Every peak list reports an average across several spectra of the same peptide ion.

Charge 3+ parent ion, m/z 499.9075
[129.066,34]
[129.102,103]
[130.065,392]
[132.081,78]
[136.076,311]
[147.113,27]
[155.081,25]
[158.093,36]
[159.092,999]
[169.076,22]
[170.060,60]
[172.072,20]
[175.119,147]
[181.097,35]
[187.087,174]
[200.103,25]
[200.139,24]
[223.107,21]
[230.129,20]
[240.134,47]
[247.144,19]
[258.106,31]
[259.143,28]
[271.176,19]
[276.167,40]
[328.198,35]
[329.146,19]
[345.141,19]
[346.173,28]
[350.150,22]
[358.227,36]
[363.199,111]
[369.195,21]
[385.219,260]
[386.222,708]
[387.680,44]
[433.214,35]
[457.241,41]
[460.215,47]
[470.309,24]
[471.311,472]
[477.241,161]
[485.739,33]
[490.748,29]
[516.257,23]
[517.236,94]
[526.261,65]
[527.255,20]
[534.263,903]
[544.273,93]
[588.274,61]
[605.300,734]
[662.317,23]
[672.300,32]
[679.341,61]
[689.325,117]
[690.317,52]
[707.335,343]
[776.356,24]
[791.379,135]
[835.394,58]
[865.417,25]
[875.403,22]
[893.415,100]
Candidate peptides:
- KAQESYWAGNSTR (0.99)
Modified residues: none
Molecular formula: C64H96N20O22
Explained intensity: 64%
Protein match: 5-methyltetrahydropteroyltriglutamate--homocysteine methyltransferase (metE, P25665)
Location: 21-33
Assigned peaks: 175.12: y_1+ | 276.17: y_2+ | 363.20: y_3+ | 477.24: y_4+ | 534.26: y_5+ | 605.30: y_6+ | 791.38: y_7+ | 200.14: b_2+ | 328.20: b_3+ | 457.24: b_4+ | 544.27: b_5+ | 707.34: b_6+ | 893.42: b_7+ | 158.09: y_1-NH3+ | 259.14: y_2-NH3+ | 346.17: y_3-NH3+ | 460.22: y_4-NH3+ | 516.26: y_5-H2O+ | 517.24: y_5-NH3+ | 588.27: y_6-NH3+ | 387.68: y_7-NH3++ | 526.26: b_5-H2O+ | 689.33: b_6-H2O+ | 875.40: b_7-H2O+ | 679.34: a_6+ | 865.42: a_7+ | 129.07: internal AG | 172.07: internal GN | 200.10: internal AQ | 258.11: internal QE | 329.15: internal AQE | 345.14: internal QES | 350.15: internal YW | 136.08: Imm-Y | 159.09: Imm-W | 690.32: b_6-H2O+ 13C

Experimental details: Sample organism: Escherichia coli. Peptide fragmentation: HCD.